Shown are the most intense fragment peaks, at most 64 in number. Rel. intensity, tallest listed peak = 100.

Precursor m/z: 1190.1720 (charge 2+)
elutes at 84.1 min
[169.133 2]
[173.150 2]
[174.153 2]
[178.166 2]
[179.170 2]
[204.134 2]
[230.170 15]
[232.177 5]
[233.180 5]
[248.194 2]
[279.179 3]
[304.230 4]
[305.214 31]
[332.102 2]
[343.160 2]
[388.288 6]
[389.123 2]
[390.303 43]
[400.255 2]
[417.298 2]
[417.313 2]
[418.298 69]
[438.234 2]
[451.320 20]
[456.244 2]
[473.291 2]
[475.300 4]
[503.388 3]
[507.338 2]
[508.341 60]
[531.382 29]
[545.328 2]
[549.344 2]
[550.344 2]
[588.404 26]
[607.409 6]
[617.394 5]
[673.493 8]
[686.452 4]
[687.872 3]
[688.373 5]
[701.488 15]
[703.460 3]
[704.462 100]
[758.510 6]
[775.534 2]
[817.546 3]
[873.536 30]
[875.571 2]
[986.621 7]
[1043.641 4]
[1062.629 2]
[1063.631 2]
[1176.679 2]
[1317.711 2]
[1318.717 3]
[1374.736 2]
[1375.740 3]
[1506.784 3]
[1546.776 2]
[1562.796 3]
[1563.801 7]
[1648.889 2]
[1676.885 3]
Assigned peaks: 451.320 [y1 +K[TMTpro]], 508.341 [y2 +G], 607.409 [y3 +V], 704.462 [y4 +P], 817.546 [y5 +I], 1062.629 [y8 +GMG], 1176.679 [y9 +N], 418.298 [b1 +[TMTpro]-I], 531.382 [b2 +L], 588.404 [b3 +G], 701.488 [b4 +L], 758.510 [b5 +G], 873.536 [b6 +D], 986.621 [b7 +L], 1043.641 [b8 +G], 1317.711 [b10 +C[Carbamidomethyl]N], 1374.736 [b11 +G], 1562.796 [b13 +MG], 686.452 [y4-H2O], 390.303 [a1], 503.388 [a2], 673.493 [a4], 332.102 [internal-GC[Carbamidomethyl]N], 343.160 [internal-GLGD], 389.123 [internal-GC[Carbamidomethyl]NG], 305.214 [cleaved tag], 1063.631 [y8+i], 1318.717 [b10+i], 1375.740 [b11+i]
Peptide matches:
  [TMTpro]-ILGLGDLGC[Carbamidomethyl]NGMGIPVGK[TMTpro], 0.99
Mods: a TMTpro tag on the N-terminus, carbamidomethylation on C9 and a TMTpro tag on K18
Share of listed intensity explained: 82%
Bonds covered: 16 of 17
Source protein: NADP-dependent malic enzyme (Me1, P13697)
Species: Rattus norvegicus

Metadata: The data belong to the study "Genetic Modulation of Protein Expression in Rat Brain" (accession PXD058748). organism=Rattus norvegicus. The digestion used trypsin. Note that the data were acquired on Orbitrap Fusion with HCD fragmentation.